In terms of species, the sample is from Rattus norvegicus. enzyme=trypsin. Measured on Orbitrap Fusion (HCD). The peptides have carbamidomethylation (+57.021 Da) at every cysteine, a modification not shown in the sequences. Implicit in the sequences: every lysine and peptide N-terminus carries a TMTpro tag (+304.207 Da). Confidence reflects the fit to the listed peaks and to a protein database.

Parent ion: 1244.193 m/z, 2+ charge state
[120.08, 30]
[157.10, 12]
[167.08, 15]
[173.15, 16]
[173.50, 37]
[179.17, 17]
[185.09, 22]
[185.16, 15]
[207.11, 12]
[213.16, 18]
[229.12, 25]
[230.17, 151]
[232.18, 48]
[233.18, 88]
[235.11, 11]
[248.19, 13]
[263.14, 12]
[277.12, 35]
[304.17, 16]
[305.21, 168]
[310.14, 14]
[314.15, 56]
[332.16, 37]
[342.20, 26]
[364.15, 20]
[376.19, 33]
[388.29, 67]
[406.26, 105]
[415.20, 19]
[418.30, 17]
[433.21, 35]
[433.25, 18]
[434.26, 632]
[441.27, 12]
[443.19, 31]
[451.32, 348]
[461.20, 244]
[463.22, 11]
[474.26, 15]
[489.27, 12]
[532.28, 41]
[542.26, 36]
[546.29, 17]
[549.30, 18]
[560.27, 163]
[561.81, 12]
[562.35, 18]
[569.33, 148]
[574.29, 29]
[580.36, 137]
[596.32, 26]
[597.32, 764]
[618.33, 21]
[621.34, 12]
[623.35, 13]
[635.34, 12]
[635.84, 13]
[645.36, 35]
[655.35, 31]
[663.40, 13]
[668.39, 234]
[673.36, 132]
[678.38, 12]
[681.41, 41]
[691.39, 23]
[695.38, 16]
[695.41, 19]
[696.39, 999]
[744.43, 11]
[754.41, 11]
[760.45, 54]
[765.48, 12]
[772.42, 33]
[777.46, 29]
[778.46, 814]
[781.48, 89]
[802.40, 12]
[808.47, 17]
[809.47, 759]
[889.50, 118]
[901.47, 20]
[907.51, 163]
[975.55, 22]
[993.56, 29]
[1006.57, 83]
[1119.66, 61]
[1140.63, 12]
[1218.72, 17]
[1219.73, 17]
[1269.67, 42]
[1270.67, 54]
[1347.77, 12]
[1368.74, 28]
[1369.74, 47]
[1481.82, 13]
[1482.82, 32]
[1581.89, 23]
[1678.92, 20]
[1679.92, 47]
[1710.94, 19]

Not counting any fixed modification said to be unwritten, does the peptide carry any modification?
No modification to report.

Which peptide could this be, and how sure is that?
1. EYVLPSFEVLVEPTEK (confidence 0.99)

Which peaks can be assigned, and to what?
120.08 Imm-F | 157.10 internal PS-CO | 167.08 internal PS-H2O | 185.09 internal PS | 185.16 internal VL-CO | 207.11 internal SF-CO | 213.16 internal VL | 229.12 internal EV | 235.11 internal SF | 263.14 internal YV | 277.12 internal FE | 305.21 cleaved tag | 314.15 internal PSF-H2O | 332.16 internal PSF | 342.20 internal EVL | 364.15 internal SFE | 376.19 internal FEV | 406.26 a1 | 434.26 b1 | 441.27 internal EVLV | 451.32 y1 | 461.20 internal PSFE | 463.22 internal SFEV | 489.27 internal FEVL | 560.27 internal PSFEV | 562.35 y2-H2O | 569.33 a2 | 580.36 y2 | 597.32 b2 | 663.40 y3-H2O | 668.39 a3 | 673.36 internal PSFEVL | 678.38 b3-H2O | 681.41 y3 | 696.39 b3 | 760.45 y4-H2O | 778.46 y4 | 781.48 a4 | 809.47 b4 | 889.50 y5-H2O | 907.51 y5 | 975.55 b6-H2O | 993.56 b6 | 1006.57 y6 | 1119.66 y7 | 1140.63 b7 | 1218.72 y8 | 1219.73 y8 iso1 | 1269.67 b8 | 1270.67 b8 iso1 | 1347.77 y9 | 1368.74 b9 | 1481.82 b10 | 1678.92 y12